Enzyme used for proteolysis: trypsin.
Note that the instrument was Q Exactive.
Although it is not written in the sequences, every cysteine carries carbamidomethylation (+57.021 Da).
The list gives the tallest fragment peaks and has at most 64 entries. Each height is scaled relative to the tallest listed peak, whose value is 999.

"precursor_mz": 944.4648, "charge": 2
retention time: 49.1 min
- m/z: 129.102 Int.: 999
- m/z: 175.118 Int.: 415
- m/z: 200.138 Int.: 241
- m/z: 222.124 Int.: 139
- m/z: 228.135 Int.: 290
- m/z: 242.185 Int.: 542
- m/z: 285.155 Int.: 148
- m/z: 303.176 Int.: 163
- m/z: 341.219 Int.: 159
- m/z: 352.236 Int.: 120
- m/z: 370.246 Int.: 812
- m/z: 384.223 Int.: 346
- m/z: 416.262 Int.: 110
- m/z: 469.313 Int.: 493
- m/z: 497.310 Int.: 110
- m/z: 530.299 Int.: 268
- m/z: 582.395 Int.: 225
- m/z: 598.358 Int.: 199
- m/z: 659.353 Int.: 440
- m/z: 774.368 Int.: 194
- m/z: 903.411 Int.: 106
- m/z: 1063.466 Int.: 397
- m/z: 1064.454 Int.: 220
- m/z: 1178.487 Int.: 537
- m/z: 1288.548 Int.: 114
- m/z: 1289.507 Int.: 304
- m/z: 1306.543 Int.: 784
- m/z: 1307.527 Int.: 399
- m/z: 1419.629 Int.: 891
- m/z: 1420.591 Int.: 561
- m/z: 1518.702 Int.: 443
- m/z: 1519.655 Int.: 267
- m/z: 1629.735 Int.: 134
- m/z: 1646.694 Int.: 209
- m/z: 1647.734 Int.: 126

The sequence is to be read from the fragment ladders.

A precursor at m/z 944.4648 with charge 2+ means a neutral mass of 1886.915 Da.

Series: y; read from: C-terminus; start: water plus a proton (19.018):
y1 175.118: +156.100 = R
y2 303.176: +128.058 = Q
y3 416.262: +113.086 = L/I
y4 530.299: +114.037 = N
y5 659.353: +129.054 = E
y6 774.368: +115.015 = D
y7 903.411: +129.043 = E
y9 1178.487: +275.076 = maybe C(+57.02) + D, or M(+15.99) + Q; order not shown
y10 1306.543: +128.056 = Q
y11 1419.629: +113.086 = L/I
y12 1518.702: +99.073 = V
The whole peptide (MH+) lies 369.22 above the last y ion, matching a stretch that the mass alone does not identify

Beginning at a proton (1.007), read the b ions from the N-terminus:
b2 242.185: +241.178 = maybe K + L/I; order not shown
b3 370.246: +128.061 = Q
b4 469.313: +99.067 = V
b5 582.395: +113.082 = L/I

Partial sequence: [gap 241.178]QVLQ[gap 275.076]EDENLQR. I and L are not distinguished.

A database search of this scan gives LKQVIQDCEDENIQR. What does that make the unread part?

241.178 Da is LK, whose residues add up to 241.179.
275.076 Da is DC(cam), whose residues add up to 275.058.
Total: 1886.916 Da calculated, 1886.915 Da from the precursor.

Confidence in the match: 99%
Peak assignments: 175.12 y1; 303.18 y2; 416.26 y3; 530.30 y4; 659.35 y5; 774.37 y6; 903.41 y7; 1063.47 y8; 1178.49 y9; 1306.54 y10; 1419.63 y11; 1518.70 y12; 242.19 b2; 370.25 b3; 469.31 b4; 582.40 b5; 1289.51 y10-NH3; 1629.74 y13-NH3; 352.24 b3-H2O; 200.14 QV-CO internal; 228.14 QV internal; 341.22 QVI internal